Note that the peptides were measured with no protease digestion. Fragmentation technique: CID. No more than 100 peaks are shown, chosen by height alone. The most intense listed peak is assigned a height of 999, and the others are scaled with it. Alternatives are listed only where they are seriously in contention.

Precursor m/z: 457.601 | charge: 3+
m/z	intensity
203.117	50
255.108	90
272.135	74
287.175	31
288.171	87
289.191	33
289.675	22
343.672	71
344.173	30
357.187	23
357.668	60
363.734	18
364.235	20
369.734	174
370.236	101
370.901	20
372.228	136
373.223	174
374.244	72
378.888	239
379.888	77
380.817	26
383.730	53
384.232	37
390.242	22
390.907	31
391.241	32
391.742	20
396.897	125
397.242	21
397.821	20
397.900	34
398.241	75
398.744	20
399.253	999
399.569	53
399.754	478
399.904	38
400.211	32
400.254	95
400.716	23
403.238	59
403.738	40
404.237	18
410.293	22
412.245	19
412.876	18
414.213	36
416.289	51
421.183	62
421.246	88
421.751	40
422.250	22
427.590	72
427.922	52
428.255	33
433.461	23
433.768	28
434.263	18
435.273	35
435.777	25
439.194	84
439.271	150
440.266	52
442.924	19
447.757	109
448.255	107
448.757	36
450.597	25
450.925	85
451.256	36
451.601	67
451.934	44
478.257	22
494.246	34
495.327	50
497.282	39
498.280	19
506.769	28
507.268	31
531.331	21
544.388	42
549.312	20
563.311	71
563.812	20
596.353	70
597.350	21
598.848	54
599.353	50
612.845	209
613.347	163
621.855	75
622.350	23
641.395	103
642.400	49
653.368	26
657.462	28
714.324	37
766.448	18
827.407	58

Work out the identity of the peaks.
- 416.29: y4
- 544.39: y5
- 657.46: y6
- 439.27: y8++
- 390.91: y10+++
- 357.19: b3
- 494.25: b4
- 714.32: b6
- 357.67: b6++
- 827.41: b7
- 414.21: b7++
- 478.26: b8++
- 506.77: b9++
- 563.31: b10++
- 612.85: b11++
- 399.25: y4-NH3
- 451.60: precursor-H2O+++
- 391.24: y10+++ isotope
- 451.93: precursor-H2O+++ isotope
- 507.27: b9++ isotope
- 563.81: b10++ isotope
- 613.35: b11++ isotope

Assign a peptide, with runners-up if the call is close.
* AERHGYIKGIVK: 0.99